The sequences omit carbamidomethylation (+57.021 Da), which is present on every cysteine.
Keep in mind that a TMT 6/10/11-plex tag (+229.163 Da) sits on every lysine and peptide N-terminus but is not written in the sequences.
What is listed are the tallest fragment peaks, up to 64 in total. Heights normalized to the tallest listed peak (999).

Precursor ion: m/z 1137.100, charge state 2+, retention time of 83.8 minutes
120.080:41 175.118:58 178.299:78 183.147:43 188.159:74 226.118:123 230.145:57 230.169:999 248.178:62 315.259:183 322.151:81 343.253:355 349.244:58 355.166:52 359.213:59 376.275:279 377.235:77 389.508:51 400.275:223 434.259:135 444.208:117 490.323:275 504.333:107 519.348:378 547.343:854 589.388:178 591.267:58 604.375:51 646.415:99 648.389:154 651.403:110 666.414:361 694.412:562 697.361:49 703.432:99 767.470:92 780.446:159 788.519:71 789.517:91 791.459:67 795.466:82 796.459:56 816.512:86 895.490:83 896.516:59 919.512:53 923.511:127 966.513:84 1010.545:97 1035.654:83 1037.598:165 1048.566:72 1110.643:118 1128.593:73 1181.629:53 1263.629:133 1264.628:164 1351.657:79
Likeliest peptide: FGLTFQSPAEADEFQK 99%
PTMs: only the fixed ones
Chemical formula: C99[13C]8H159N21[15N]2O31
Monoisotopic mass: 2272.1781 Da
Interpreted peaks: 376.28 (y1), 504.33 (y2), 651.40 (y3), 780.45 (y4), 966.51 (y6), 1263.63 (y9), 377.24 (b1), 434.26 (b2), 547.34 (b3), 648.39 (b4), 795.47 (b5), 923.51 (b6), 1010.55 (b7), 349.24 (a1), 519.35 (a3), 1128.59 (prec-NH3++), 120.08 (imm(F)), 230.17 (cleaved tag), 1264.63 (y9 iso1)

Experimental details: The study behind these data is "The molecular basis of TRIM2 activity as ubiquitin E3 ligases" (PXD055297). Species listed for the study: Homo sapiens and Mus musculus. Experimental condition: method: TMT isobaric labelling, high pH reversed-phase fractionation, nanoLC-MS/MS DDA; fraction: fraction 3. enzyme=trypsin. Fragmentation was done with HCD.